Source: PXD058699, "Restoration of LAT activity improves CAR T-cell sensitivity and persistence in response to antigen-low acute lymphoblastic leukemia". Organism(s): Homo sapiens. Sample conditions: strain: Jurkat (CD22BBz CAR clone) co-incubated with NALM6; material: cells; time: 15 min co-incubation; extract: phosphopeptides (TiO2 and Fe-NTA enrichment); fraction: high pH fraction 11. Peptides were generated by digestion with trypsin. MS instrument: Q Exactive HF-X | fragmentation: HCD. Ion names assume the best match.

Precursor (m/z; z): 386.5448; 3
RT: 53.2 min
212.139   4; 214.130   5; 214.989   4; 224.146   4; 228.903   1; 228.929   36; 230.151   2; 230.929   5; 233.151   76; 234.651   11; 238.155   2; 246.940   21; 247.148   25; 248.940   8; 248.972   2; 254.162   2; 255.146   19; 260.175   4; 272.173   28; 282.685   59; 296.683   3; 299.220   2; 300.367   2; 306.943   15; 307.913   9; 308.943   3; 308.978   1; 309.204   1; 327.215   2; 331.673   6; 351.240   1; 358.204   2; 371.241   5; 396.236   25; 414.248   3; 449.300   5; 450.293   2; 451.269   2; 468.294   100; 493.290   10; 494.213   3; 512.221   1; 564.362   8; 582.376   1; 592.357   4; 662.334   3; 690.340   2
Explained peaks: b2+ 214.130, y4++ 234.651, b5-H3PO4++ 247.148, y2-H2O+ 254.162, y2-NH3+ 255.146, y2+ 272.173, b6-H3PO4++ 296.683, a3+ 299.220, b3-H2O+ 309.204, b3+ 327.215, y3+ 371.241, b4-H3PO4+ 396.236, y4-NH3+ 451.269, y4+ 468.294, b5-H3PO4+ 493.290, b4+ 494.213, b6-H3PO4+ 592.357, b6+ 690.340
Plausible peptides:
* GRLS(+79.97)PVPVPR - 0.99
Modified residues: phosphorylation on S4; Molecular formula: C48H85N16O15P; Calculated mass: 1156.6118 Da; Precursor error: +0.7 ppm; Bonds covered: 6 of 9; Protein match: RNA-binding protein Raly (RALY, Q9UKM9); Position in protein: 132-141; Taxon: Homo sapiens; Residues whose order the peaks leave open: G1-R2, P5-V6, P9-R10